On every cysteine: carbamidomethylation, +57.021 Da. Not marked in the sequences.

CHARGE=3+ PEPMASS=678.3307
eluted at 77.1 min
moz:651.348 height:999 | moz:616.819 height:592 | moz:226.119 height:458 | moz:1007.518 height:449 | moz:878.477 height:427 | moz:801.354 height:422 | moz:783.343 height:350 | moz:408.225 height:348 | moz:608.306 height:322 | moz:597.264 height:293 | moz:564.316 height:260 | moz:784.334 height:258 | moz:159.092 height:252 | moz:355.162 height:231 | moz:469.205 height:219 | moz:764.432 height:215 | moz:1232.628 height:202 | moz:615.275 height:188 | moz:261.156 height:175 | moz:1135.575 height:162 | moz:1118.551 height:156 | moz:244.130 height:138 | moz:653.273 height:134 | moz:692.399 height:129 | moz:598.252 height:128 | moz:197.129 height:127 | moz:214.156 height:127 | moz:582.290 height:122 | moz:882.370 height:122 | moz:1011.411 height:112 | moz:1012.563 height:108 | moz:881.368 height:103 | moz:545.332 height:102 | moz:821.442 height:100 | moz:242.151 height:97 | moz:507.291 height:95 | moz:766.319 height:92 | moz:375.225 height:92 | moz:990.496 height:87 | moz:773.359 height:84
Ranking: {"QLSNGDWPQENISGVFNK": "99%"}
Calculated monoisotopic mass: 2031.9650 Da | Cleavages seen: 12 of 17 | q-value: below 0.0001 | Protein match: Terpene cyclase/mutase family member (Lss, G3H8Y0) | Location: 683-700 | Observed mass: 2031.970 Da
Annotated peaks: 159.092 = immonium W; 214.156 = a2; 226.119 = int PQ; 242.151 = b2; 244.130 = y2-17; 261.156 = y2; 355.162 = int PQE; 408.225 = y3; 469.205 = int PQEN; 507.291 = y4; 564.316 = y5; 582.290 = int PQENI; 597.264 = b6-18; 598.252 = b6-17; 608.306 = y11-17^2; 615.275 = b6; 616.819 = y11^2; 651.348 = y6; 764.432 = y7; 773.359 = a7; 783.343 = b7-18; 784.334 = b7-17; 801.354 = b7; 878.477 = y8; 990.496 = y9-17; 1007.518 = y9; 1118.551 = y10-17; 1135.575 = y10; 1232.628 = y11
Probably mixed in: DRYMSPMEAQEFGILDK [z=3] - 375.225 = y3; 545.332 = y5; 653.273 = b5; 692.399 = y6; 821.442 = y7; 881.368 = b7

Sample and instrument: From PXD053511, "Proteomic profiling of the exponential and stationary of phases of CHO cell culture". This one is from Cricetulus griseus. Conditions of this sample: strain: CHO-K1GS (non-antibody producing); material: cell pellet; medium: CD FortiCHO with 4 mM L-glutamine; treatment: cycloheximide before harvest; dose: 100 µg/ml for 5 min; time: 96 h (exponential phase). Enzymatic digestion was performed using trypsin. Which instrument and fragmentation? Orbitrap Eclipse and HCD.